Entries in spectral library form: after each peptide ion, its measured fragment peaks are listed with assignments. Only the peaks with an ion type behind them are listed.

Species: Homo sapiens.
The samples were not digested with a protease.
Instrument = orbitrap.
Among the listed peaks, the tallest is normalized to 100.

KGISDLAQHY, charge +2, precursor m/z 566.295
84.045	4	imm(Q-NH3)
84.082	50	imm(K-NH3)
86.097	11	imm(L/I)
88.040	1	imm(D)
101.071	5	imm(Q)
101.108	5	a1
110.072	62	imm(H)
136.076	100	imm(Y)
169.097	3	b2-NH3
182.082	62	y1
186.125	3	b2
203.067	2	internal SD
229.117	1	internal DL
271.213	2	a3
281.196	2	b3-H2O
299.209	2	b3
301.130	4	y2-H2O
319.141	28	y2
430.169	2	y3-NH3
501.268	2	b5
518.235	3	y4
631.323	4	y5
685.386	4	b7
796.430	2	b8-NH3
813.445	26	b8
833.385	17	y7
1003.484	11	y9
1131.580	19	precursor
Certainty: very high

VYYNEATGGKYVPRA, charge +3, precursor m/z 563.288
136.076	100	imm(Y)
173.093	2	internal AT
186.124	2	internal GK
216.099	2	internal TGG
226.083	2	internal NE-H2O
235.144	44	a2
244.092	7	internal NE
250.119	2	internal YN-CO
254.161	1	internal PR
263.140	10	b2
278.114	11	internal YN
297.121	1	internal NEA-H2O
299.141	8	internal YY-CO
315.131	4	internal NEA
326.183	3	y3-NH3
327.134	2	internal YY
343.209	15	y3
407.157	5	internal YNE
442.279	7	y4
605.342	15	y5
733.435	2	y6
847.480	28	y8
948.528	32	y9
1019.567	26	y10
1148.612	15	y11
1262.643	14	y12
1407.707	2	y13-H2O
1425.710	18	y13
1588.778	5	y14
1687.842	35	precursor
Certainty: very high

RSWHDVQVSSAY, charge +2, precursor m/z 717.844
101.071	8	imm(Q)
110.072	6	imm(H)
131.082	3	internal SA-CO
136.076	13	imm(Y)
159.077	7	internal SA
182.082	27	y1
187.108	2	internal VS
200.139	2	internal VQ-CO
228.099	12	internal SSA-H2O
228.135	7	internal VQ
244.141	2	b2
246.108	2	internal SSA
253.118	15	y2
256.129	3	internal VSS-H2O
274.142	1	internal VSS
340.151	2	y3
343.163	4	internal DVQ
391.192	4	b6++
427.181	2	y4
430.221	4	b3
548.270	2	b9++
567.279	17	b4
665.282	1	b5-NH3
682.306	40	b5
753.382	2	y7
781.375	39	b6
909.435	100	b7
980.506	30	a8
1008.508	35	b8
1077.516	16	b9-H2O
1095.532	4	b9
1164.554	17	b10-H2O
1182.570	2	b10
1225.609	2	a11
1253.604	3	b11
Certainty: very high

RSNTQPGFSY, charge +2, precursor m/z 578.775
84.044	7	imm(Q-NH3)
101.071	3	imm(Q)
112.087	1	imm(R-NH3)
120.081	49	imm(F)
136.076	32	imm(Y)
155.082	22	internal PG
182.082	59	y1
207.113	4	internal FS-CO
235.108	11	internal FS
251.102	6	y2-H2O
269.114	43	y2
292.131	3	internal GFS
302.150	12	internal PGF
358.182	2	b3
389.182	11	internal PGFS
398.178	2	y3-H2O
441.220	2	b4-H2O
459.232	11	b4
552.247	2	y5-H2O
559.297	28	a5
570.259	31	y5
587.290	100	b5
713.372	8	a7
724.338	3	b7-NH3
741.364	44	b7
860.441	48	a8
888.440	19	b8
Certainty: very high

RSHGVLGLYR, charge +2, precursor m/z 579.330
86.097	34	imm(L/I)
110.072	7	imm(H)
112.088	2	imm(R-NH3)
136.076	27	imm(Y)
157.109	2	y1-H2O
158.093	1	y1-NH3
175.120	8	y1
321.155	3	y2-NH3
354.202	2	b7++
483.269	1	b9-H2O++
570.321	2	precursor-H2O++
707.393	2	b7
777.462	2	y7
820.479	3	b8
914.526	2	y8
955.550	3	a9
983.544	3	b9
1001.563	5	y9
1157.657	100	precursor
Certainty: very high